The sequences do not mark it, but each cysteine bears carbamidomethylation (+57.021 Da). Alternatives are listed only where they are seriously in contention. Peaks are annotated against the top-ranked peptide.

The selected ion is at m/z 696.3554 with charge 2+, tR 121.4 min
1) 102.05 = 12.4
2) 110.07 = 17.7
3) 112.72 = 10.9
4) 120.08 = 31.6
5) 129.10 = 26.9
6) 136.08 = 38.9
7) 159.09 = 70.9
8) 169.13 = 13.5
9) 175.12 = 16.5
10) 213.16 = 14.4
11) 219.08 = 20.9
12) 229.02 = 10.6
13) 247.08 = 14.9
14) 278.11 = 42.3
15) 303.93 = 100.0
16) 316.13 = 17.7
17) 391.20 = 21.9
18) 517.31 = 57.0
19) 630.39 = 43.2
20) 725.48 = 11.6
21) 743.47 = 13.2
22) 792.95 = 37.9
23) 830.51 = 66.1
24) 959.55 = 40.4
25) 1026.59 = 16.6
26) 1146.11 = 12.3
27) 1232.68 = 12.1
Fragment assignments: 175.12 = y1 +R, 517.31 = y5, 630.39 = y6 +L, 743.47 = y7 +L, 830.51 = y8 +S, 959.55 = y9 +E, 247.08 = b2 +DM, 725.48 = y7-H2O, 219.08 = a2, 316.13 = int. WE, 102.05 = imm(E), 159.09 = imm(W)
Peptide matches:
1. DMWESLLSAAIR	99%
Chemical formula: C61H98N16O19S; Calculated mass: 1390.6915 Da; Mass error: +3.4 ppm; Explained intensity: 49%; Organism: Mus musculus; Precursor neutral mass: 1390.696 Da; Order not shown by the fragments: D1-M2, S8-I11

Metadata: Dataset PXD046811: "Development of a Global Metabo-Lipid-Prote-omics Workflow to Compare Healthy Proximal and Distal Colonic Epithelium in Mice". Taxon: Mus musculus. The sample: genotype: wild type; health: healthy. Digestion protease: trypsin. Fragmentation: HCD; instrument: Q Exactive HF-X.